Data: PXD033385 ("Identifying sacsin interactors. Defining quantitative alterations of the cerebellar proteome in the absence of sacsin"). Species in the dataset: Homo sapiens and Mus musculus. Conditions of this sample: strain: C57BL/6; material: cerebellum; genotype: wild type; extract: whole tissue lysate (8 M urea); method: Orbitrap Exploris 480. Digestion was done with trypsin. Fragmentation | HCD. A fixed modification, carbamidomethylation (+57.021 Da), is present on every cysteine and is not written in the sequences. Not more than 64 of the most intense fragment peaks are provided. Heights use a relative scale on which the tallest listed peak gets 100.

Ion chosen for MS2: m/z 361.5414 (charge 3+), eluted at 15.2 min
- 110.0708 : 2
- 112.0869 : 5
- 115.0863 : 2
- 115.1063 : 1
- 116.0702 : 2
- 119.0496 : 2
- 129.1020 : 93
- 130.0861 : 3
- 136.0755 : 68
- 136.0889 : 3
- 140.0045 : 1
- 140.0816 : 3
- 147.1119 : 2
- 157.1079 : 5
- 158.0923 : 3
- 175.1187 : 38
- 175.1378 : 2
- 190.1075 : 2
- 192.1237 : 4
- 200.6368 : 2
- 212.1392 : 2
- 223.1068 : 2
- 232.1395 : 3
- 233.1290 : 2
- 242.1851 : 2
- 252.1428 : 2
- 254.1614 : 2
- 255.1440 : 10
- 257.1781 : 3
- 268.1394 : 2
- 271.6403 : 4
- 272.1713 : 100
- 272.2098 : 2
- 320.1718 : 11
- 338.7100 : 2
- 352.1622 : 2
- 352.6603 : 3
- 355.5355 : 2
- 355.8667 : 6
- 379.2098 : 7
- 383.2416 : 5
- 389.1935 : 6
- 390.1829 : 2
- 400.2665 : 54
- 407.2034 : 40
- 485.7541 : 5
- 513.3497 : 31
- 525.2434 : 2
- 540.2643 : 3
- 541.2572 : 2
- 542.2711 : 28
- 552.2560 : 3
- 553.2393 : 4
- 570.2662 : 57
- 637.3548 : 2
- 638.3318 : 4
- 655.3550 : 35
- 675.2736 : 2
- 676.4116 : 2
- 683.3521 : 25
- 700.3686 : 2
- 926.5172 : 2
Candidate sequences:
- RYSYLKPR - 0.99
Formula: C50H79N15O12; Explained intensity: 77%; Bond coverage: 6 of 7; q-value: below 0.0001; Species: Mus musculus; Order not shown by the fragments: R1-Y2
Matched peaks: 175.1187 [y1]; 272.1713 [y2]; 400.2665 [y3]; 200.6368 [y3 2+]; 513.3497 [y4]; 257.1781 [y4 2+]; 676.4116 [y5]; 338.7100 [y5 2+]; 320.1718 [b2]; 407.2034 [b3]; 570.2662 [b4]; 683.3521 [b5]; 157.1079 [y1-H2O]; 158.0923 [y1-NH3]; 254.1614 [y2-H2O]; 255.1440 [y2-NH3]; 383.2416 [y3-NH3]; 192.1237 [y3-NH3 2+]; 389.1935 [b3-H2O]; 552.2560 [b4-H2O]; 553.2393 [b4-NH3]; 379.2098 [a3]; 542.2711 [a4]; 655.3550 [a5]; 355.5355 [parent-H2O 3+]; 355.8667 [parent-NH3 3+]; 242.1851 [LK internal]; 112.0869 [immonium R-NH3]; 136.0755 [immonium Y]